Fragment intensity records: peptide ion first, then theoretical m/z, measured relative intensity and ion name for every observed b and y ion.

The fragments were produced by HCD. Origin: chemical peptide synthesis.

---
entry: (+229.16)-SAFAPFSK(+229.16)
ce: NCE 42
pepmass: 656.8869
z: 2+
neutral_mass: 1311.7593
moz: [317.202, 376.276, 388.239, 463.308, 535.308, 606.345, 610.376, 703.398, 707.429, 778.466, 850.466, 925.534, 937.498, 996.572]
rel: [629, 360, 909, 420, 999, 589, 130, 40, 829, 210, 30, 60, 20, 40]
assignment: ["b1", "y1", "b2", "y2", "b3", "b4", "y3", "b5", "y4", "y5", "b6", "y6", "b7", "y7"]

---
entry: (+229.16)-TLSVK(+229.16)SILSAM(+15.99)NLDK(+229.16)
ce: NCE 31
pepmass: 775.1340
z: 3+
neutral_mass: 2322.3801
moz: [376.276, 491.303, 537.850, 594.392, 650.934, 694.450, 718.430, 729.968, 974.563, 1023.534]
rel: [999, 250, 250, 500, 749, 500, 250, 500, 500, 250]
assignment: ["y1", "y2", "b6++", "b7++", "b8++", "b9++", "y4", "b10++", "b14++", "y7"]

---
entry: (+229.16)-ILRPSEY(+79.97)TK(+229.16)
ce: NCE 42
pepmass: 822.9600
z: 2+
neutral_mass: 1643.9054
moz: [343.254, 376.276, 456.338, 463.287, 477.323, 595.294, 612.439, 651.836, 720.353, 925.567, 936.428, 1033.480]
rel: [999, 619, 549, 30, 200, 40, 549, 30, 100, 100, 70, 220]
assignment: ["b1", "y1", "b2", "b6++", "y2", "y7++", "b3", "y8++", "y3", "b6", "y5", "y6"]

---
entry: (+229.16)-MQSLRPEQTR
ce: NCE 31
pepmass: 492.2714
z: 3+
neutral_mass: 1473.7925
moz: [175.119, 276.167, 315.664, 361.211, 404.225, 423.247, 489.269, 493.773, 533.268, 536.295, 557.802, 576.301, 600.324, 630.321, 650.848, 689.385]
rel: [420, 60, 130, 110, 140, 370, 200, 110, 70, 290, 100, 480, 220, 999, 220, 150]
assignment: ["y1", "y2", "y5++", "b1", "y3", "b5++", "b2", "y8++", "y4", "b7++", "y9++", "b3", "b8++", "y5", "b9++", "b4"]

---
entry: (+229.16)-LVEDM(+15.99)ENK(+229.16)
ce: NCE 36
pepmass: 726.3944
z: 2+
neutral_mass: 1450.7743
moz: [343.254, 376.276, 442.323, 490.319, 571.365, 619.361, 686.392, 766.397, 881.424, 962.470, 1010.466, 1076.513, 1109.535]
rel: [819, 260, 440, 390, 350, 210, 999, 140, 70, 30, 100, 30, 110]
assignment: ["b1", "y1", "b2", "y2", "b3", "y3", "b4", "y4", "y5", "b6", "y6", "b7", "y7"]

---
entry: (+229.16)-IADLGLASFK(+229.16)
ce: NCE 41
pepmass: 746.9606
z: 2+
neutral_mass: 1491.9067
moz: [343.254, 376.276, 414.291, 523.344, 529.318, 610.376, 642.402, 681.413, 699.424, 794.497, 812.508, 851.519, 883.545, 964.603, 970.577, 1079.630, 1117.646, 1150.667]
rel: [440, 340, 200, 200, 999, 290, 160, 260, 380, 90, 230, 200, 150, 210, 80, 80, 10, 120]
assignment: ["b1", "y1", "b2", "y2", "b3", "y3", "b4", "y4", "b5", "y5", "b6", "y6", "b7", "y7", "b8", "y8", "b9", "y9"]

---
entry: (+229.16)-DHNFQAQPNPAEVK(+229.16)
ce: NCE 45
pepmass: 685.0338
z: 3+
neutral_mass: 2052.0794
moz: [241.632, 298.653, 345.197, 372.187, 376.276, 386.742, 436.217, 471.735, 475.344, 482.256, 535.764, 596.299, 604.387, 675.424, 725.357, 743.367, 772.477, 871.426, 886.520, 942.463, 983.572, 1070.522]
rel: [170, 999, 430, 450, 619, 40, 290, 90, 430, 599, 20, 529, 310, 200, 20, 260, 360, 210, 30, 90, 40, 30]
assignment: ["b2++", "b3++", "b1", "b4++", "y1", "y5++", "b5++", "b6++", "y2", "b2", "b7++", "b3", "y3", "y4", "b11++", "b4", "y5", "b5", "y6", "b6", "y7", "b7"]